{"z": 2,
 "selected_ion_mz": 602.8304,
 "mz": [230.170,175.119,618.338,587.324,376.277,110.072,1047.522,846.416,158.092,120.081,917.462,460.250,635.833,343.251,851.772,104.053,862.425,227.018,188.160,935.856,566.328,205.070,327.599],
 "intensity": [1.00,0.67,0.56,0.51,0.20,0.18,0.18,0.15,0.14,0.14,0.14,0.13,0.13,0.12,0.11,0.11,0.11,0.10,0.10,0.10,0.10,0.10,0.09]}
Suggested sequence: (tmt)-LEDMQALR (fairly high)
PTMs: a TMT 6/10/11-plex tag on the N-terminus
Molecular formula: C48[13C]4H90N13[15N]O16S
Calculated monoisotopic mass: 1203.6484 Da
Mass error: -1.8 ppm
Matched intensity: 68%
Backbone bonds with an ion: 5 of 7
Protein match: Misshapen-like kinase 1 (MINK1, Q8N4C8)
Species: Homo sapiens
Order taken from the database: E2-D3, M4-Q5
Ion assignments:
- 230.170: tag ion
- 175.119: y1
- 618.338: y5
- 587.324: b3
- 846.416: b5
- 158.092: y1-NH3
- 917.462: b6
- 343.251: b1
- 104.053: imm M
- 862.425: y7

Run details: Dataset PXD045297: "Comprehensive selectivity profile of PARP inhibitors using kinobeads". The origin of the sample is Homo sapiens. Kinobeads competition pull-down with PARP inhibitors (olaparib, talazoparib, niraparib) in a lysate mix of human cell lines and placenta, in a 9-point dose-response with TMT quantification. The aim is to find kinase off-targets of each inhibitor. Experimental condition: material: lysate mix of HEK293, K-562, HepG2 cells and placenta; method: kinobeads pull-down, TMT labelled. Protease used: trypsin.